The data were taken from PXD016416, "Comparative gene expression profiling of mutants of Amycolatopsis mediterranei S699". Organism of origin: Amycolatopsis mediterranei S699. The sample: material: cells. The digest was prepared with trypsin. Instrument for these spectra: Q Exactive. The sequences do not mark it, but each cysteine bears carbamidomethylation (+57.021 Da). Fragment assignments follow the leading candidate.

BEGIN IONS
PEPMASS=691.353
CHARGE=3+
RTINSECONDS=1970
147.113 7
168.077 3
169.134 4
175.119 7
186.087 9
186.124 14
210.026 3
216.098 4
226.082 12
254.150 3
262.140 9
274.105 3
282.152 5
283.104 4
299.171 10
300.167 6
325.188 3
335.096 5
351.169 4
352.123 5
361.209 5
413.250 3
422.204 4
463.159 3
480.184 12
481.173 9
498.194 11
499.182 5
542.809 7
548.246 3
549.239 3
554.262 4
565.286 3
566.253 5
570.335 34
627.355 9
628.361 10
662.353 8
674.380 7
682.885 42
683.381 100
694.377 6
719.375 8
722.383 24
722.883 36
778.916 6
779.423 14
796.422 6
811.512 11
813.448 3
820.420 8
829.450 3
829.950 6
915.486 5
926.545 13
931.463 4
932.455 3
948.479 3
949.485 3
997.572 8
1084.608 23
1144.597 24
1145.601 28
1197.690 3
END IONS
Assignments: y(1) +K = 147.11, y(2) +D = 262.14, y(3) +V = 361.21, y(6) +PGF = 662.35, y(7) +G = 719.38, y(8) +T = 820.42, y(9) +Q = 948.48, y(11) +PV = 1144.60, y(15)++ = 722.38, y(17)++ +TI = 829.45, b(2)-H2O = 226.08, b(3)-H2O = 283.10, b(5)-H2O = 498.19, b(5)-NH3 = 499.18, a(2) = 216.10, int(GGGK) = 300.17, int(PVQ) = 325.19, y(15)++ M+1 = 722.88, y(17)++ M+1 = 829.95, y(9) M+1 = 949.49, y(11) M+1 = 1145.60
Rank 1: ENGNTIGGGKPVQTGPGFVDK (99%)
PTMs: none
Intensity explained: 33%
Cleavages seen: 10 of 20
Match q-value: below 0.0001
Protein match: Sugar ABC transporter periplasmic protein (RAM_09575, A0A9R0NTQ2)
Protein positions: 297-317
Protein's organism: Amycolatopsis mediterranei
Order taken from the database: E1-N4, T5-I6, G7-K10, P11-V12, P16-F18
Another precursor seems to contribute: QGISADKLPQAVR/2 at m/z 691.89, with y(1) = 175.12, b(2) = 186.09, b(3) = 299.17, y(5) = 570.34, y(7) = 811.51, b(8) = 813.45, y(8) = 926.55, y(9) = 997.57, y(10) = 1084.61, y(11) = 1197.69